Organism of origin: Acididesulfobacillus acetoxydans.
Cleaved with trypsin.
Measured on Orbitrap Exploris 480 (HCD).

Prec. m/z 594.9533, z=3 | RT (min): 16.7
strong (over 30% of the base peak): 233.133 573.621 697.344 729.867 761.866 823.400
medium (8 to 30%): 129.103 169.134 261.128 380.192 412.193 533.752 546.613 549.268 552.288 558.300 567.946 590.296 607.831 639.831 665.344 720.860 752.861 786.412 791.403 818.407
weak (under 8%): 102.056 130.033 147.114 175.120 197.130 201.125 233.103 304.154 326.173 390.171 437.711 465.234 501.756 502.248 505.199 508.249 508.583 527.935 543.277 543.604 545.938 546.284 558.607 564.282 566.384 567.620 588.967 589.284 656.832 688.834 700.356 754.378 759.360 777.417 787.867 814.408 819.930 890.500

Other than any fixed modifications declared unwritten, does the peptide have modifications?
Yes. Modification list: oxidation on M1 and oxidation on M13.

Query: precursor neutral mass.
1781.838 Da; that is (m/z − 1.00728) times 3.

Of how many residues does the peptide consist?
Length: 14 residues.

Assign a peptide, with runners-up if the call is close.
#1 M(+15.99)IEDVLKDSEERM(+15.99)R (prob. 99%)

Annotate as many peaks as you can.
102.056 E immonium | 175.120 y1 | 197.130 b2-CH4SO | 233.133 a2 | 261.128 b2 | 304.154 y4++ | 326.173 b3-CH4SO | 380.192 y6-CH4SO++ | 390.171 b3 | 412.193 y6++ | 465.234 y11+++ | 501.756 y8-CH4SO++ | 505.199 b4 | 508.249 y12+++ | 508.583 y12+++ 13C | 533.752 y8++ | 545.938 y13+++ | 558.300 y9-CH4SO++ | 573.621 p-CH4SO+++ | 590.296 y9++ | 607.831 y10-CH4SO++ | 639.831 y10++ | 665.344 y11-CH4SO++ | 688.834 y11-NH3++ | 697.344 y11++ | 729.867 y12-CH4SO++ | 752.861 y12-H2O++ | 761.866 y12++ | 786.412 y13-CH4SO++ | 818.407 y13++